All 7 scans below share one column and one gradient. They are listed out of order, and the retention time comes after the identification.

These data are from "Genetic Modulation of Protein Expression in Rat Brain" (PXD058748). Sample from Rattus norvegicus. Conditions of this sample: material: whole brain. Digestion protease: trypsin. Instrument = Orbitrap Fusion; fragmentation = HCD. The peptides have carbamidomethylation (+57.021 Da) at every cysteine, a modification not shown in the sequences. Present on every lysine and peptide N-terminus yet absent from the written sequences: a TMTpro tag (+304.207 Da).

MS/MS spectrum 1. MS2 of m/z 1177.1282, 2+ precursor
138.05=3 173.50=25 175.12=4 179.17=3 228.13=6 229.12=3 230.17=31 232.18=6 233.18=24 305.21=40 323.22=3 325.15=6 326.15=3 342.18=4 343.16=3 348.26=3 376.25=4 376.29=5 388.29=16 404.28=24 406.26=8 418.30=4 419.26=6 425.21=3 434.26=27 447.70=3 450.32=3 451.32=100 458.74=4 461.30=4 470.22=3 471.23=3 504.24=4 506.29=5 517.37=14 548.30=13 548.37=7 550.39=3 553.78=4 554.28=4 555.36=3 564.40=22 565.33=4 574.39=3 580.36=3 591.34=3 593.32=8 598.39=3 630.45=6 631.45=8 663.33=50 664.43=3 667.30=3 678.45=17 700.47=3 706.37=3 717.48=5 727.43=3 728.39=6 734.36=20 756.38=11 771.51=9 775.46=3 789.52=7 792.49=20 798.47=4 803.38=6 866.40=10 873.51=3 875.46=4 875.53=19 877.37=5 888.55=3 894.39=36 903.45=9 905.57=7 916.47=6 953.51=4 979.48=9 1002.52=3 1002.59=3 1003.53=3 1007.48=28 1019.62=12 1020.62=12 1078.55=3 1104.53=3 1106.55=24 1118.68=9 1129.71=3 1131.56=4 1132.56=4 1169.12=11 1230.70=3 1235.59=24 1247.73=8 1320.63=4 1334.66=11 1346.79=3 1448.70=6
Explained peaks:
* 451.32 = y1
* 564.40 = y2
* 678.45 = y3
* 792.49 = y4
* 905.57 = y5
* 1019.62 = y6
* 1118.68 = y7
* 1247.73 = y8
* 1346.79 = y9
* 434.26 = b1
* 548.30 = b2
* 663.33 = b3
* 734.36 = b4
* 894.39 = b5
* 1007.48 = b6
* 1106.55 = b7
* 1235.59 = b8
* 1334.66 = b9
* 1448.70 = b10
* 775.46 = y4-NH3
* 888.55 = y5-NH3
* 1002.59 = y6-NH3
* 1230.70 = y8-NH3
* 877.37 = b5-NH3
* 406.26 = a1
* 706.37 = a4
* 866.40 = a5
* 979.48 = a6
* 1078.55 = a7
* 228.13 = internal NL
* 229.12 = internal VE
* 325.15 = internal EVN-H2O
* 342.18 = internal NLN
* 343.16 = internal EVN
* 305.21 = intact tag
* 1020.62 = y6 M+1
What it could be:
1) ENDACLVEVNLNNIK (90%)
RT (min): 86.7

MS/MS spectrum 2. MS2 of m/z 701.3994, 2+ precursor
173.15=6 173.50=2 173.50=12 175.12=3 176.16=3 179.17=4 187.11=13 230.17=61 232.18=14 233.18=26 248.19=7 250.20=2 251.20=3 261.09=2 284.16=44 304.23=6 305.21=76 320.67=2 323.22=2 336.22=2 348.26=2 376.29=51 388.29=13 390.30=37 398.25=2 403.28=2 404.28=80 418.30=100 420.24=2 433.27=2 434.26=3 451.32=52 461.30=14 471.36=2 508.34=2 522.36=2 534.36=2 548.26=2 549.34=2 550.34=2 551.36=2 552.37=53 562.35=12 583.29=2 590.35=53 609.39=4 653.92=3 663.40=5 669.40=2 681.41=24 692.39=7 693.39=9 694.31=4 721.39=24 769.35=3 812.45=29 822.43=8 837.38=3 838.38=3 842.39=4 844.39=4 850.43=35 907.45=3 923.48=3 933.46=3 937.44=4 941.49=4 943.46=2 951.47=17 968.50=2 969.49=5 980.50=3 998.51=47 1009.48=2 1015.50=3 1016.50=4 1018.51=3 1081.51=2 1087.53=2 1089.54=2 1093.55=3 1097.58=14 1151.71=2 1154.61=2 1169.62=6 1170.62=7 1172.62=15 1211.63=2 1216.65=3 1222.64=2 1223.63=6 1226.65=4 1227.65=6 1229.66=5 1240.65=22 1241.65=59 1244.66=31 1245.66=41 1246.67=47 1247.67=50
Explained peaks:
* 451.32 = y1
* 552.37 = y2
* 681.41 = y3
* 812.45 = y4
* 941.49 = y5
* 998.51 = y6
* 404.28 = b1
* 461.30 = b2
* 590.35 = b3
* 721.39 = b4
* 850.43 = b5
* 951.47 = b6
* 534.36 = y2-H2O
* 663.40 = y3-H2O
* 923.48 = y5-H2O
* 980.50 = y6-H2O
* 933.46 = b6-H2O
* 376.29 = a1
* 562.35 = a3
* 693.39 = a4
* 822.43 = a5
* 692.39 = precursor-H2O^2+
* 305.21 = intact tag
What it could be:
1) VGEMETK (99%)
RT (min): 33.4

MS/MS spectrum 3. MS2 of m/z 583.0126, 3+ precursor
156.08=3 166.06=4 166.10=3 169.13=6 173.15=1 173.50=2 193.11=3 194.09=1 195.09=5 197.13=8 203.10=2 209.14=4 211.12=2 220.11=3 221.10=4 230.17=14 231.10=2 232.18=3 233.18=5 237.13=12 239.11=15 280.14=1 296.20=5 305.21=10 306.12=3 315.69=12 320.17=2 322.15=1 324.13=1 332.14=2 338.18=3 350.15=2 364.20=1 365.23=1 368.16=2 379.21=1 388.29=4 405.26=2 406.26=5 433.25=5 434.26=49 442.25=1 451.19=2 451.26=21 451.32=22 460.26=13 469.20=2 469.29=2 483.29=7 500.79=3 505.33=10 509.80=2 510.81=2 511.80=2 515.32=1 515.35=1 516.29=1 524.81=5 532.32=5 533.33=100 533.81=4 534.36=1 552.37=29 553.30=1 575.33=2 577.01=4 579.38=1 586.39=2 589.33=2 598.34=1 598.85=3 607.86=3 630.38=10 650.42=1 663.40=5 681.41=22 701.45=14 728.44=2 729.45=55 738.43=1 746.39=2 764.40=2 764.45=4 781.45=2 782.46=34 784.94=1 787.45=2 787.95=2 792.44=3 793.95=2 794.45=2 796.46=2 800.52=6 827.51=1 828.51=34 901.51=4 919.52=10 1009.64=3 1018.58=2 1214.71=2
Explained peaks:
* 451.32 = y1
* 552.37 = y2
* 681.41 = y3
* 782.46 = y4
* 919.52 = y5
* 460.26 = y5^2+
* 1018.58 = y6
* 509.80 = y6^2+
* 1214.71 = y8
* 607.86 = y8^2+
* 434.26 = b1
* 533.33 = b2
* 630.38 = b3
* 729.45 = b4
* 828.51 = b5
* 483.29 = b6^2+
* 533.81 = b7^2+
* 598.34 = b8^2+
* 534.36 = y2-H2O
* 663.40 = y3-H2O
* 764.45 = y4-H2O
* 901.51 = y5-H2O
* 451.26 = y5-H2O^2+
* 500.79 = y6-H2O^2+
* 598.85 = y8-H2O^2+
* 515.32 = b2-H2O
* 524.81 = b7-H2O^2+
* 589.33 = b8-H2O^2+
* 406.26 = a1
* 505.33 = a2
* 701.45 = a4
* 800.52 = a5
* 577.01 = precursor-H2O^3+
* 169.13 = internal VP-CO
* 197.13 = internal VP
* 203.10 = internal TE-CO
* 209.14 = internal VH-CO
* 211.12 = internal HT-CO
* 221.10 = internal HT-H2O
* 231.10 = internal TE
* 237.13 = internal VH
* 239.11 = internal HT
* 296.20 = internal VPV
* 320.17 = internal VHT-H2O
* 338.18 = internal VHT
* 350.15 = internal HTE-H2O
* 368.16 = internal HTE
* 433.25 = internal PVVH
* 469.20 = internal HTET
* 305.21 = intact tag
What it could be:
1) EVPVVHTETK (99%)
RT (min): 34.3

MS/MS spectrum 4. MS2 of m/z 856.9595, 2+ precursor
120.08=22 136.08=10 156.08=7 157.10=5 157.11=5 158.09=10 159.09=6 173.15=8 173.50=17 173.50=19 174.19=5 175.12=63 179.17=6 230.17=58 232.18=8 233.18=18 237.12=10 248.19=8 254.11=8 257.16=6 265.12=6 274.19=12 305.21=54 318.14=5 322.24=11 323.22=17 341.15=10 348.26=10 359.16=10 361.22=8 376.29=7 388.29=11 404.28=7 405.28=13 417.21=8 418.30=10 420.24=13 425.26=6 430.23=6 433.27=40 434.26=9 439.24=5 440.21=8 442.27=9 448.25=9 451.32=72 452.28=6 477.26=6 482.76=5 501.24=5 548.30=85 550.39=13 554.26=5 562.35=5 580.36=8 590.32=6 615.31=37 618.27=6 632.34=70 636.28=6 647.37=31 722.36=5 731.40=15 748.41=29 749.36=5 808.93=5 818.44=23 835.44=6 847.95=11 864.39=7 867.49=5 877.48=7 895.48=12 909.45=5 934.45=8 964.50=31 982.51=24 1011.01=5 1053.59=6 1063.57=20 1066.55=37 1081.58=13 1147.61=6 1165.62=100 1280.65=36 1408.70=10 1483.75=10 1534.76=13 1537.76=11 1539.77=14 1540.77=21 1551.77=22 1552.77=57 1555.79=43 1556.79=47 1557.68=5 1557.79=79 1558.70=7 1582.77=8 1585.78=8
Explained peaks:
* 175.12 = y1
* 274.19 = y2
* 361.22 = y3
* 448.25 = y4
* 632.34 = y6
* 731.40 = y7
* 818.44 = y8
* 1066.55 = y10
* 1165.62 = y11
* 1280.65 = y12
* 433.27 = b1
* 548.30 = b2
* 647.37 = b3
* 748.41 = b4
* 895.48 = b5
* 982.51 = b6
* 1081.58 = b7
* 157.11 = y1-H2O
* 158.09 = y1-NH3
* 257.16 = y2-NH3
* 615.31 = y6-NH3
* 1147.61 = y11-H2O
* 877.48 = b5-H2O
* 964.50 = b6-H2O
* 1063.57 = b7-H2O
* 405.28 = a1
* 867.49 = a5
* 1053.59 = a7
* 847.95 = precursor-H2O^2+
* 359.16 = internal PSSS
* 120.08 = imm. F
* 305.21 = intact tag
What it could be:
1) QDVTFSVPSSSVR (99%)
RT (min): 52.4

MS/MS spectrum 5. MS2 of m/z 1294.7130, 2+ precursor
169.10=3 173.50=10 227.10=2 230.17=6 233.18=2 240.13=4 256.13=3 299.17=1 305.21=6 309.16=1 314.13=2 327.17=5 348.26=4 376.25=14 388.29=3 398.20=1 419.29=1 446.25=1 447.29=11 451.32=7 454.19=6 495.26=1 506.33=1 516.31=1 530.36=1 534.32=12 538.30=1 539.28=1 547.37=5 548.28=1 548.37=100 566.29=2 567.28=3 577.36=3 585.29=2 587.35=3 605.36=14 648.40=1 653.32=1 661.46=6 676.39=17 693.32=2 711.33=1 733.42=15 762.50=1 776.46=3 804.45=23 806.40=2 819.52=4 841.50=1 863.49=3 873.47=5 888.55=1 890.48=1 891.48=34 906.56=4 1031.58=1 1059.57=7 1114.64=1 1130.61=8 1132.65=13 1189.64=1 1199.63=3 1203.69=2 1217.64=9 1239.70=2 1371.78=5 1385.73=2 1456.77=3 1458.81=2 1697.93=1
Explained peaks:
* 451.32 = y1
* 548.37 = y2
* 661.46 = y3
* 762.50 = y4
* 819.52 = y5
* 906.56 = y6
* 1132.65 = y8
* 1203.69 = y9
* 1371.78 = y11
* 1458.81 = y12
* 1697.93 = y15
* 376.25 = b1
* 447.29 = b2
* 534.32 = b3
* 605.36 = b4
* 676.39 = b5
* 733.42 = b6
* 804.45 = b7
* 891.48 = b8
* 1059.57 = b10
* 1130.61 = b11
* 1217.64 = b12
* 1385.73 = b14
* 1456.77 = b15
* 530.36 = y2-H2O
* 888.55 = y6-H2O
* 1114.64 = y8-H2O
* 516.31 = b3-H2O
* 587.35 = b4-H2O
* 873.47 = b8-H2O
* 1199.63 = b12-H2O
* 348.26 = a1
* 419.29 = a2
* 506.33 = a3
* 577.36 = a4
* 648.40 = a5
* 776.46 = a7
* 863.49 = a8
* 1031.58 = a10
* 1189.64 = a12
* 169.10 = internal PA
* 227.10 = internal PE
* 240.13 = internal PAA
* 256.13 = internal ASP
* 314.13 = internal PES
* 327.17 = internal ASPA
* 495.26 = internal PAASPA
* 585.29 = internal PESGTI
* 305.21 = intact tag
What it could be:
1) AASAAGASPAASPAAPESGTIPK (99%)
RT (min): 47.0

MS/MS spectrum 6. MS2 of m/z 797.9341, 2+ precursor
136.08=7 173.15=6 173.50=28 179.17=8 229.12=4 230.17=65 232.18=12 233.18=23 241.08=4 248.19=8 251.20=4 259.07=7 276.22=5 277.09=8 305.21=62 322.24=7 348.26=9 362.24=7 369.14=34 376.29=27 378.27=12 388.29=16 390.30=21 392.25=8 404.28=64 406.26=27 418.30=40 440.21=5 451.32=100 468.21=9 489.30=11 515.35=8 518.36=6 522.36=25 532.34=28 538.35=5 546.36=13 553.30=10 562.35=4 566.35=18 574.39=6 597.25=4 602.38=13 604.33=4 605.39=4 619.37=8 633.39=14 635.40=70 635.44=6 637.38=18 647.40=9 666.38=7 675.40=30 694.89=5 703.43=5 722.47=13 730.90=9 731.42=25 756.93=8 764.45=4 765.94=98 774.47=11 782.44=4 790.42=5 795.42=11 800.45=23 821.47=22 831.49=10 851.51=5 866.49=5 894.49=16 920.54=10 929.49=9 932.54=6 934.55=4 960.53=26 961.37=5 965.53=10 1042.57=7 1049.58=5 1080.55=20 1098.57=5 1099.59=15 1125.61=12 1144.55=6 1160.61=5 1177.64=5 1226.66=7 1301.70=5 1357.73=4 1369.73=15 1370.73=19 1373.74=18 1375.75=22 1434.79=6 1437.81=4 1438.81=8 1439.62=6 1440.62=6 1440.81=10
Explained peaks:
* 451.32 = y1
* 566.35 = y2
* 637.38 = y3
* 800.45 = y4
* 929.49 = y5
* 1042.57 = y6
* 406.26 = b1
* 553.30 = b2
* 666.38 = b3
* 795.42 = b4
* 1144.55 = b7
* 619.37 = y3-H2O
* 782.44 = y4-H2O
* 1125.61 = y7-CH4SO
* 489.30 = b2-CH4SO
* 602.38 = b3-CH4SO
* 731.42 = b4-CH4SO
* 894.49 = b5-CH4SO
* 965.53 = b6-CH4SO
* 1080.55 = b7-CH4SO
* 378.27 = a1
* 765.94 = precursor-CH4SO^2+
* 136.08 = imm. Y
* 305.21 = intact tag
What it could be:
1) TM(+15.99)LEYADK (99%)
Likely co-fragmented peptide: IQEVGEPSK, charge 2, m/z 797.97; its peaks: y2 538.35, b2 546.36, y3 635.40, b3 675.40, y4 764.45, b4 774.47, y5 821.47, b5 831.49, y6 920.54, b6 960.53, y7 1049.58, y8 1177.64
RT (min): 39.5

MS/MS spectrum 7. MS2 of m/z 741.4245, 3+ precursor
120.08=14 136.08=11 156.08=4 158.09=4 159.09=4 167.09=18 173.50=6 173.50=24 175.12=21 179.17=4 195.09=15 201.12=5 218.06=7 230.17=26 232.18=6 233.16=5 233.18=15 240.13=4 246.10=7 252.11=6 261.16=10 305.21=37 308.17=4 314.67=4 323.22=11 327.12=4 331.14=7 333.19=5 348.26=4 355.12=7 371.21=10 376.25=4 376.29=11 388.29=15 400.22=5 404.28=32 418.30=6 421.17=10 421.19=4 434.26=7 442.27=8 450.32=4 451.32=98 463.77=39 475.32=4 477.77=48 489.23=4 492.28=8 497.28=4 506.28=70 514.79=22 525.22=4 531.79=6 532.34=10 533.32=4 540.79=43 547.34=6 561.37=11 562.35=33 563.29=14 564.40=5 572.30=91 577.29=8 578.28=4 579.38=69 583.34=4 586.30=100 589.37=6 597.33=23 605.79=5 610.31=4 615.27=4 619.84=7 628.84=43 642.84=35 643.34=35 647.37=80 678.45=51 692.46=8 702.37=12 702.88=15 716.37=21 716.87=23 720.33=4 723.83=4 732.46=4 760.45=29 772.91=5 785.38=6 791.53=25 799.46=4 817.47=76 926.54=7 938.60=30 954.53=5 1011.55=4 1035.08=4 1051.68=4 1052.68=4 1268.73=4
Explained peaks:
* 451.32 = y1
* 579.38 = y2
* 678.45 = y3
* 791.53 = y4
* 938.60 = y5
* 1051.68 = y6
* 1268.73 = y8
* 404.28 = b1
* 532.34 = b2
* 647.37 = b3
* 760.45 = b4
* 817.47 = b5
* 954.53 = b6
* 477.77 = b6^2+
* 1011.55 = b7
* 506.28 = b7^2+
* 586.30 = b8^2+
* 642.84 = b9^2+
* 716.37 = b10^2+
* 772.91 = b11^2+
* 561.37 = y2-H2O
* 562.35 = y2-NH3
* 799.46 = b5-H2O
* 497.28 = b7-H2O^2+
* 577.29 = b8-H2O^2+
* 376.29 = a1
* 732.46 = a4
* 926.54 = a6
* 167.09 = internal GH-CO
* 195.09 = internal GH
* 218.06 = internal GC
* 233.16 = internal IF-CO
* 252.11 = internal GHG
* 261.16 = internal IF
* 308.17 = internal LGH
* 331.14 = internal GCI
* 355.12 = internal HGC
* 421.19 = internal CIF
* 120.08 = imm. F
* 305.21 = intact tag
* 643.34 = b9^2+ M+1
* 716.87 = b10^2+ M+1
* 1052.68 = y6 M+1
What it could be:
1) VQDLGHGCIFLVQK (99%)
RT (min): 82.9